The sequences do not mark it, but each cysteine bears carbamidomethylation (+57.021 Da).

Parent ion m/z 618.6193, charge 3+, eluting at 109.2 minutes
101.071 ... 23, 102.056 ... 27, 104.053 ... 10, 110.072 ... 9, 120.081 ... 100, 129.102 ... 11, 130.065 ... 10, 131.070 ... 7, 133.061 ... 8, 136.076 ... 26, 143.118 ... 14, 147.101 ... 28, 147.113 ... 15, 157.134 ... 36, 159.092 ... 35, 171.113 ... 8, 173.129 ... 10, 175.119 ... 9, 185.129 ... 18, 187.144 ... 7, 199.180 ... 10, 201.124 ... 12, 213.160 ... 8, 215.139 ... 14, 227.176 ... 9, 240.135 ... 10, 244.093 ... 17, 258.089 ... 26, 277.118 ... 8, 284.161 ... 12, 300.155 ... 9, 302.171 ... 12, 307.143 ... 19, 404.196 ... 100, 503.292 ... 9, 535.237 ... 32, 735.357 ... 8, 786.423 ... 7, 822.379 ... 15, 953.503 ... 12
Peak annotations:
147.11 → y1
307.14 → y2
404.20 → y3
535.24 → y4
735.36 → y6
822.38 → y7
185.13 → b2
300.16 → b3
129.10 → y1-H2O
157.13 → a2
173.13 → internal-SI-CO
201.12 → internal-SI
244.09 → internal-DQ
258.09 → internal-PC
277.12 → internal-FE
101.07 → immonium Q
102.06 → immonium E
104.05 → immonium M
120.08 → immonium F
Sequence: ALDQAEQFESSIMPCK [0.99]
Mods: only the fixed ones; Formula: C78H124N20O28S2; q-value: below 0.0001; Observed mass: 1852.836 Da; Residues the ladder does not order: A1-L2, Q4-E9, S11-I12

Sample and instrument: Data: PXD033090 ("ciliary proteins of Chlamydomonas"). The sample under study is from Chlamydomonas reinhardtii. Sample conditions: strain: 21gr (CC-1690, mt+); genotype: wild type; material: cilia. Protein cleavage by trypsin. Mass spectrometer: Q Exactive HF. Fragmentation method: HCD.